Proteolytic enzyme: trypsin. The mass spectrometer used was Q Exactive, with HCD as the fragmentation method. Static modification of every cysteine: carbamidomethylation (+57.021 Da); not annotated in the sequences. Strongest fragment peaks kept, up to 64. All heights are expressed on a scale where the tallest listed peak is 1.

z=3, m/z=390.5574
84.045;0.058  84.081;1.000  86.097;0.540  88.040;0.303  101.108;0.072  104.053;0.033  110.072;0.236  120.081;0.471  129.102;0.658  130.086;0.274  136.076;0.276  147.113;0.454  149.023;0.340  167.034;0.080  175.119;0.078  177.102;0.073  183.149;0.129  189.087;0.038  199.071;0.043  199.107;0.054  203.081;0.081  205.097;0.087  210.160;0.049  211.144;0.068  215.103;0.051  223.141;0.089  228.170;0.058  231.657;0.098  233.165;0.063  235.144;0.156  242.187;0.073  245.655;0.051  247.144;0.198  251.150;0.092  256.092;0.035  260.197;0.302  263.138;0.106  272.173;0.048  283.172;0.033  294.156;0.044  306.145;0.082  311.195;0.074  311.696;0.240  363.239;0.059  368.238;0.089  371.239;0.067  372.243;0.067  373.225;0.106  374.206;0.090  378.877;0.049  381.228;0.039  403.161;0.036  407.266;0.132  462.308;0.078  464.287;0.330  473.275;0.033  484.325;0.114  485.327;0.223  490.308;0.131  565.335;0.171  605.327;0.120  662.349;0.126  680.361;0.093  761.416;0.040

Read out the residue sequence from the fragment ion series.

The precursor ion at m/z 390.5574 carries charge 3+, so its neutral mass is 1168.650 Da.

The y ions, taken from the C-terminus, build up from water plus a proton (19.018):
y1 147.113: +128.095 = K
y2 260.197: +113.084 = L/I
y3 407.266: +147.069 = F
y4 464.287: +57.021 = G
y5 565.335: +101.048 = T
y6 680.361: +115.026 = D
Difference between MH+ and the last y ion: 489.30 = unidentified residues

b ions: N-terminus first, starting mass one proton (1.007):
b2 228.170: +227.163 = possibly K + V (order not shown)
b4 490.308: +262.138 = possibly V + Y (order not shown)
b5 605.327: +115.019 = D

These steps get as far as [gap 227.163][gap 262.138]DTGFLK, leaving the gaps open. Any L could be I.

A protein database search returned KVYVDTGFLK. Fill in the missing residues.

227.163: KV, 227.163 by calculation
262.138: YV, 262.132 by calculation
Its calculated mass is 1168.649 Da, and the precursor gives 1168.650.

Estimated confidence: 99%
Labelled peaks:
- imm. K-NH3, 84.081
- imm. L/I, 86.097
- imm. D, 88.040
- a1, 101.108
- imm. F, 120.081
- y1-H2O, 129.102
- y1-NH3, 130.086
- imm. Y, 136.076
- y1, 147.113
- internal-GF-CO, 177.102
- internal-GF, 205.097
- b2-H2O, 210.160
- b2-NH3, 211.144
- internal-VD, 215.103
- b2, 228.170
- internal-VY-CO, 235.144
- y2-H2O, 242.187
- b4++, 245.655
- y2, 260.197
- internal-VY, 263.138
- y5++, 283.172
- internal-TGF, 306.145
- a3, 363.239
- b3-H2O, 373.225
- b3-NH3, 374.206
- y3, 407.266
- a4, 462.308
- y4, 464.287
- b4-NH3, 473.275
- b4, 490.308
- y5, 565.335
- b5, 605.327
- y6-H2O, 662.349
- y6, 680.361
- y7-H2O, 761.416